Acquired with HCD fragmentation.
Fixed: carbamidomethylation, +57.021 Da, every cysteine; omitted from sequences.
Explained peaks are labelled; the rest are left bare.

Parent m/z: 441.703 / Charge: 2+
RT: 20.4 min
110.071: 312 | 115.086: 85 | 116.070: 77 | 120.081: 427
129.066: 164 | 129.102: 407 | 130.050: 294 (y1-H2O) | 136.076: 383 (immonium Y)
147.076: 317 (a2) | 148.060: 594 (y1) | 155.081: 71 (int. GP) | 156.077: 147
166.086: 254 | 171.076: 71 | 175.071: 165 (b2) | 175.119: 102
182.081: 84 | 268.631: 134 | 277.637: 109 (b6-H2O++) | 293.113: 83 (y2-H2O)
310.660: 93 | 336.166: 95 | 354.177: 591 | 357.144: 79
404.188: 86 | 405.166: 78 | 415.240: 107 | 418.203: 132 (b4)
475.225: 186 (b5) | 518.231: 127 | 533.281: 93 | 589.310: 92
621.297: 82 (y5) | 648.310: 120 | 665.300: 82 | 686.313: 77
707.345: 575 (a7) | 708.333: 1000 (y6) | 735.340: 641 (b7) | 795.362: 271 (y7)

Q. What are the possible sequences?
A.
1. SSSRGPYE - 0.99

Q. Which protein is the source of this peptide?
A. Hornerin (HRNR, Q86YZ3), residues 568 to 575.

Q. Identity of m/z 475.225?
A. At m/z 475.225 the ion is b5, which denotes the first 5 residues (SSSRG), charge 1+.

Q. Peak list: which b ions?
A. b2, b4, b5 and b7.

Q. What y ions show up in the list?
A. y1, y5, y6 and y7.